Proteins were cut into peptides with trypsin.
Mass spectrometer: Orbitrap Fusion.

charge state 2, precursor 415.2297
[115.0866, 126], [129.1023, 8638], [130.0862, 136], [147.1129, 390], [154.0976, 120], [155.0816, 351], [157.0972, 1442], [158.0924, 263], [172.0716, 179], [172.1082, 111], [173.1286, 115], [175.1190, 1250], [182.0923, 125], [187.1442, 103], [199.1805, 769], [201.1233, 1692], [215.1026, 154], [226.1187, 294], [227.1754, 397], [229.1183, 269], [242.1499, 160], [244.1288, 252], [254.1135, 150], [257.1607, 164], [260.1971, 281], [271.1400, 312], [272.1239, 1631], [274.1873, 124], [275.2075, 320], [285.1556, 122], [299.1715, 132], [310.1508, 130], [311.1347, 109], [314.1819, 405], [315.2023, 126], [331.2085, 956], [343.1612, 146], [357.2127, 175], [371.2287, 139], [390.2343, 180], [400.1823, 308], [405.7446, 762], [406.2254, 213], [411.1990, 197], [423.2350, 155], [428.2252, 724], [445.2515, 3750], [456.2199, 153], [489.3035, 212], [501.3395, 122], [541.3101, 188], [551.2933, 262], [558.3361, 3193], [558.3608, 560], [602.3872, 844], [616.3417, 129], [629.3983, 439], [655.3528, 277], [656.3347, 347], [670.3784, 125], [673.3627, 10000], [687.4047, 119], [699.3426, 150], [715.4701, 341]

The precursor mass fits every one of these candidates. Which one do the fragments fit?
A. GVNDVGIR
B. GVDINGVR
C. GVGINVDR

The answer is B.

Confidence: 99%
Fragment matches:
m/z 175.1190: y1+
m/z 274.1873: y2+
m/z 331.2085: y3+
m/z 445.2515: y4+
m/z 558.3361: y5+
m/z 673.3627: y6+
m/z 157.0972: b2+
m/z 272.1239: b3+
m/z 158.0924: y1-NH3+
m/z 257.1607: y2-NH3+
m/z 314.1819: y3-NH3+
m/z 428.2252: y4-NH3+
m/z 541.3101: y5-NH3+
m/z 656.3347: y6-NH3+
m/z 254.1135: b3-H2O+
m/z 129.1023: a2+
m/z 244.1288: a3+
m/z 406.2254: prec-H2O++
m/z 172.0716: internal NG
m/z 201.1233: internal DI-CO
m/z 215.1026: internal VD
m/z 229.1183: internal DI
m/z 271.1400: internal NGV
m/z 285.1556: internal ING
m/z 343.1612: internal DIN
m/z 400.1823: internal DING